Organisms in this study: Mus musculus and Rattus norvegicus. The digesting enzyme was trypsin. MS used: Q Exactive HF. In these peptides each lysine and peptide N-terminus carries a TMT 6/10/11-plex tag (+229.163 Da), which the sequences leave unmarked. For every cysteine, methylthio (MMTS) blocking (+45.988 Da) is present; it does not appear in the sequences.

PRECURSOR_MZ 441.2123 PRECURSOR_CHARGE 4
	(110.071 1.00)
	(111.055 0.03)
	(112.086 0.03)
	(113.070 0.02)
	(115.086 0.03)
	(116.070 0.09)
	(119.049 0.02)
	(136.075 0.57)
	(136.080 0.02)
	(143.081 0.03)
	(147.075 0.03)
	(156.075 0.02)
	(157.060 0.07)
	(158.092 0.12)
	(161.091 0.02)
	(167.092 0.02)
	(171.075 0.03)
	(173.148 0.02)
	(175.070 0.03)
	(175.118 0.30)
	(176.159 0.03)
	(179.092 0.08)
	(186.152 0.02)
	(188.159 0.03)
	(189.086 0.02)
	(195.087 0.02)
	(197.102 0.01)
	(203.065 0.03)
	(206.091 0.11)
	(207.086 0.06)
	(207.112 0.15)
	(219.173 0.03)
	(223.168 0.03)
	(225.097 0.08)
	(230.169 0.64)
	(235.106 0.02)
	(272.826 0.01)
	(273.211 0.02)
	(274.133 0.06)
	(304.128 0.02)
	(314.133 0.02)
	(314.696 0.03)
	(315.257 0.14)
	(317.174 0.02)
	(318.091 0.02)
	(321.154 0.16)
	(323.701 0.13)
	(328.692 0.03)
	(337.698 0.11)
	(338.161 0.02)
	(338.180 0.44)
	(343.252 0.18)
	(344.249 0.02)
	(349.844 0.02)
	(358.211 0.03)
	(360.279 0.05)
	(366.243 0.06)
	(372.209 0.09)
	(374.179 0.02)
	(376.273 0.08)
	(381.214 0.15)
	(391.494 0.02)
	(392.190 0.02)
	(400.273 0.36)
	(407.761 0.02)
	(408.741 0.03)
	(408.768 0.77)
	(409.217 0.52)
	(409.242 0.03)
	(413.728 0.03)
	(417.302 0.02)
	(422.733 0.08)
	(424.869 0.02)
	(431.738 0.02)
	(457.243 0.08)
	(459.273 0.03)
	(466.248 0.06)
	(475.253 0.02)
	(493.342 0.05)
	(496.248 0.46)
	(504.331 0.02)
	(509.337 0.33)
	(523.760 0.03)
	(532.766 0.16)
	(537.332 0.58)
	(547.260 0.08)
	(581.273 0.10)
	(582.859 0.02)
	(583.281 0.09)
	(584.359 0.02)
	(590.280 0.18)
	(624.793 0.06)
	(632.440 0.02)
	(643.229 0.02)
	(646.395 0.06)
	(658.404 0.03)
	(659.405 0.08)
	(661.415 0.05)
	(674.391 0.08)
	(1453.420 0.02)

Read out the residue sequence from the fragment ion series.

The neutral mass calculated from the precursor m/z 441.2123 and charge 4+ is 1760.820 Da.

The y series is read from the C-terminus and starts from water plus a proton (19.018):
y1 175.118: +156.100 = R
y2 338.180: +163.062 = Y
y3 409.217: +71.037 = A
y4 496.248: +87.031 = S
y5 583.281: +87.033 = S
From the end of the y ladder to the whole peptide (MH+): 1178.55 = residues left unassigned

b series, N-terminal residue first, counted from a proton (1.007):
b1 343.252: +342.245 = L/I with the terminal +229.16
b2 400.273: +57.021 = G
b3 537.332: +137.059 = H
b4 674.391: +137.059 = H

From b 674.391, y 583.281 and the neutral mass: 505.16 = residues left unassigned

The steps fix LGHH[505.16 Da]SSAYR, where a mass stands for residues that they leave open. L = Leu or Ile.

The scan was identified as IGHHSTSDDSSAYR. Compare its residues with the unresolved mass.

STSDD weighs 505.166, for the gap of 505.16.
Total: 1760.828 Da calculated, 1760.820 Da from the precursor.

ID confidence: secure
Assigned peaks: {"175.118": "y1", "338.180": "y2", "409.217": "y3", "496.248": "y4", "583.281": "y5", "343.252": "b1", "400.273": "b2", "537.332": "b3", "674.391": "b4", "337.698": "b4^2", "381.214": "b5^2", "431.738": "b6^2", "475.253": "b7^2", "317.174": "b7^3", "532.766": "b8^2", "590.280": "b9^2", "158.092": "y1-NH3", "321.154": "y2-NH3", "392.190": "y3-NH3", "328.692": "b4-H2O^2", "372.209": "b5-H2O^2", "422.733": "b6-H2O^2", "466.248": "b7-H2O^2", "523.760": "b8-H2O^2", "581.273": "b9-H2O^2", "624.793": "b10-H2O^2", "315.257": "a1", "509.337": "a3", "646.395": "a4", "147.075": "internal SS-CO", "157.060": "internal SS-H2O", "161.091": "internal ST-CO", "167.092": "internal GH-CO", "171.075": "internal ST-H2O", "175.070": "internal SS", "189.086": "internal ST", "195.087": "internal GH", "197.102": "internal HS-CO", "203.065": "internal SD", "207.086": "internal HS-H2O", "207.112": "internal AY-CO", "225.097": "internal HS", "235.106": "internal AY", "318.091": "internal SDD", "110.071": "imm(H)", "112.086": "imm(R-NH3)", "136.075": "imm(Y)", "230.169": "intact tag"}